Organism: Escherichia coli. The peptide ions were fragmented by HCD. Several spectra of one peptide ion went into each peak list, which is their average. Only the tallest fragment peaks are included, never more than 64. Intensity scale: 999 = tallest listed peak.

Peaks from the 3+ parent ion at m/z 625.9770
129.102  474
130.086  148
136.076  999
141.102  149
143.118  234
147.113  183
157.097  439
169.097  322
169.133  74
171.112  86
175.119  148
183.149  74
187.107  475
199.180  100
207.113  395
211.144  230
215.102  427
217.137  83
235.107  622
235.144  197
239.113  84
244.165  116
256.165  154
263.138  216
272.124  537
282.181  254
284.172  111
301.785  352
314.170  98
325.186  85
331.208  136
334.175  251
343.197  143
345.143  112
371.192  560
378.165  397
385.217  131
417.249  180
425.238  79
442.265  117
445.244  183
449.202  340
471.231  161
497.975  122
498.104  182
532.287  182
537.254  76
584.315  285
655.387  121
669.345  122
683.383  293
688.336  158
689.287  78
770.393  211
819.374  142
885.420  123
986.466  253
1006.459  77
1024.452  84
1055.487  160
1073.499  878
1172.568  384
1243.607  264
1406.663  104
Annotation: 175.119 y1; 331.208 y3; 471.231 b5; 584.315 b6; 655.387 a7; 683.383 b7; 688.336 y6; 819.374 y7
Possible identities:
1. RGAGEIVLNM(+15.99)MNQDGVR, probable
PTMs: oxidation on M10
Explained intensity: 10%
From protein: Imidazole glycerol phosphate synthase subunit HisF (hisF, P60664)
Protein positions: 169-185
Taxon: Escherichia coli
Residues whose order the peaks leave open: R1-E5, L8-M10, N12-D14, G15-V16